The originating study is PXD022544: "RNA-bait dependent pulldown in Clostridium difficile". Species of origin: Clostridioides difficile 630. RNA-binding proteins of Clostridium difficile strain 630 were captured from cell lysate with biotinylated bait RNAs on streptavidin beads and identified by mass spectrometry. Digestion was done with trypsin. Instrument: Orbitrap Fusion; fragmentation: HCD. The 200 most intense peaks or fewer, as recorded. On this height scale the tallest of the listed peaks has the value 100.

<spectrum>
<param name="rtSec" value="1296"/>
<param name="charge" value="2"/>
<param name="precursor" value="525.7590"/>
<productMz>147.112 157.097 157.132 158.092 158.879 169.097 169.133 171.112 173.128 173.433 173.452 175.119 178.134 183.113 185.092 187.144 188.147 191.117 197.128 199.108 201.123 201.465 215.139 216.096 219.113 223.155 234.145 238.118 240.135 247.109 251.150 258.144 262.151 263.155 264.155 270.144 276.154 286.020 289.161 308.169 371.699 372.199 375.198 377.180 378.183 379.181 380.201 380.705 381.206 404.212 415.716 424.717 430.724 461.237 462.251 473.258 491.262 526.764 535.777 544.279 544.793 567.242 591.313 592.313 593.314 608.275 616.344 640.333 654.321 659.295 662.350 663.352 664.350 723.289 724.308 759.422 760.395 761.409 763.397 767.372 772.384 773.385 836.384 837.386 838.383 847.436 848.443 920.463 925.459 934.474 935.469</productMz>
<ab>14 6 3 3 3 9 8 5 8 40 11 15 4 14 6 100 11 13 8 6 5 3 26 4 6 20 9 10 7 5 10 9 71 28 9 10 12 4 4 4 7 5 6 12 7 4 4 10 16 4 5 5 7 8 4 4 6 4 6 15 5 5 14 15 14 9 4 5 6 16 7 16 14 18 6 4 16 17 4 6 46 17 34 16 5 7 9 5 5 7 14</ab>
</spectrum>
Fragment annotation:
147.112,y1
187.144,a2
188.147,a2 isotope
197.128,b2-18
215.139,b2
258.144,y2-18
276.154,y2
404.212,y4
461.237,y5
608.275,y6
640.333,b7-64
659.295,y7-64
723.289,y7
772.384,y8-64
773.385,y8-64 isotope
836.384,y8
837.386,y8 isotope
838.383,y8 2nd isotope
What it could be:
  TILDM[Oxidation]GGAEK | 99%
Mods: oxidation on M5; Share of listed intensity explained: 34%; Order not shown by the fragments: T1-I2, G7-A8